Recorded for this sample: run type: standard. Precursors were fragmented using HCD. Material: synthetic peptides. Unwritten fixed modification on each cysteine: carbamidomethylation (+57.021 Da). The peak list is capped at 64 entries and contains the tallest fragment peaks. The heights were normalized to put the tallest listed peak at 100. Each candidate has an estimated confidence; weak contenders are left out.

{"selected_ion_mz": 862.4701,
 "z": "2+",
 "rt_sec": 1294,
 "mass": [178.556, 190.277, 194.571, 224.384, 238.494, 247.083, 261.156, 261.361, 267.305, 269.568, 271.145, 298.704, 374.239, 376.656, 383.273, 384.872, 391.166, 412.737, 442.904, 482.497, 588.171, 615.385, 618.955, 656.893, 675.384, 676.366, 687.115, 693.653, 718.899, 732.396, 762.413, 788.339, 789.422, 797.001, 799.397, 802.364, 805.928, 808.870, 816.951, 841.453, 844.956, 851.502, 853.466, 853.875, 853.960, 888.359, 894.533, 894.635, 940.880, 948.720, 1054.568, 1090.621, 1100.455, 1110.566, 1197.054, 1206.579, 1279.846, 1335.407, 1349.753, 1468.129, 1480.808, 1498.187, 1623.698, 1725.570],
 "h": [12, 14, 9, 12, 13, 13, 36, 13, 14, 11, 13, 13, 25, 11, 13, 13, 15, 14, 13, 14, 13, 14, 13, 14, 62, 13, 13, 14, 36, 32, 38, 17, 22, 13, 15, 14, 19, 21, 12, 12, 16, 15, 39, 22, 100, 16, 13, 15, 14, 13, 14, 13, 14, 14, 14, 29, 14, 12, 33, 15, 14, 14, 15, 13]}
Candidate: ISSSPGSKEHVLQINK
Estimated confidence: secure, 99%
Modified residues: none
Calculated monoisotopic mass: 1722.9264 Da
Bonds covered: 9 of 15
Measured neutral mass: 1722.926 Da
Ion assignments: y2 261.156, y3 374.239, y5 615.385, y7 851.502, y12 1349.753, y12 2+ 675.384, y13 2+ 718.899, y14 2+ 762.413, y15 2+ 805.928, b14 2+ 732.396, b15 2+ 789.422, prec-H2O 2+ 853.466, prec-NH3 2+ 853.960